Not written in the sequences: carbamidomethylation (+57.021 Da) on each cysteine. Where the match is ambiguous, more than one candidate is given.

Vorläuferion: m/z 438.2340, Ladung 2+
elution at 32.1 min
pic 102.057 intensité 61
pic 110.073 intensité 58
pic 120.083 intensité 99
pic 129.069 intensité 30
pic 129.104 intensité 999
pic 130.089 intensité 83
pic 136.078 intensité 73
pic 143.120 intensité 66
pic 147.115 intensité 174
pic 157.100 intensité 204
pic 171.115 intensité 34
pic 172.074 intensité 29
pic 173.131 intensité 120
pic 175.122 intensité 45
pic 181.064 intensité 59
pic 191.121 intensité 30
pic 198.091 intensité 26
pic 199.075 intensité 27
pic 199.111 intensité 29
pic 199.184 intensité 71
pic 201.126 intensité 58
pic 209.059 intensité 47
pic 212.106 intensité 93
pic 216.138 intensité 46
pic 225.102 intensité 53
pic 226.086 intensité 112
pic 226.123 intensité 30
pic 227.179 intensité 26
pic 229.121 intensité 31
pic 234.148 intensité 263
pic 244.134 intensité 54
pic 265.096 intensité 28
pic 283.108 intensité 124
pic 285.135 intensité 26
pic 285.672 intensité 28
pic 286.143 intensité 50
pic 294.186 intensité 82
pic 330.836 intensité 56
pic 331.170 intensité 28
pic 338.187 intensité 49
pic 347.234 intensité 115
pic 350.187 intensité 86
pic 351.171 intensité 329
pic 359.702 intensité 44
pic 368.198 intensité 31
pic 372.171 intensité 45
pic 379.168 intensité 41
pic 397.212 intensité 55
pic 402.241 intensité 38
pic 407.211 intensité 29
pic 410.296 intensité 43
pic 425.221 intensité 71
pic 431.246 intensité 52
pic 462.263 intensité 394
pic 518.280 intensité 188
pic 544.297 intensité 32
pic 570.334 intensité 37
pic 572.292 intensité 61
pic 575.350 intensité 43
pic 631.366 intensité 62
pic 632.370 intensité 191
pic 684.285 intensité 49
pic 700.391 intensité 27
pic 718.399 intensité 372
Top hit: ENGIDLSK, probability 99%
Precursor mass error: +15.8 ppm
Explained intensity: 44%
Bonds covered: 6 of 7
Source protein: Chaperone protein DnaK (dnaK, A0A1D2KP24)
Measured neutral mass: 874.453 Da
Stretches of unproven order: E1-N2
Matched peaks: y(1) +K (147.12); y(2) +S (234.15); y(3) +L (347.23); y(4) +D (462.26); y(5) +I (575.35); y(6) +G (632.37); y(1)-18 (129.10); y(1)-17 (130.09); y(2)-18 (216.14); b(2)-18 (226.09); b(3)-18 (283.11); a(1) (102.06); internal GID (286.14)

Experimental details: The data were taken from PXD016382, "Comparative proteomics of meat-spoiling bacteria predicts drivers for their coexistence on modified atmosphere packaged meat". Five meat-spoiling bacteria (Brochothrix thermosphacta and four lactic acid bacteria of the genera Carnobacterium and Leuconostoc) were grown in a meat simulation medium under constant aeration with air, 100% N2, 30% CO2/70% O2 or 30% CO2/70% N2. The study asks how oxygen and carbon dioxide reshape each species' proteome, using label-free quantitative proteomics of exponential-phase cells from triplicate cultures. Conditions of this sample: material: bacterial cells; medium: meat simulation medium; time: exponential growth phase. The proteins were cleaved with trypsin. The instrument in this experiment was Q Exactive HF-X; ions were fragmented by HCD.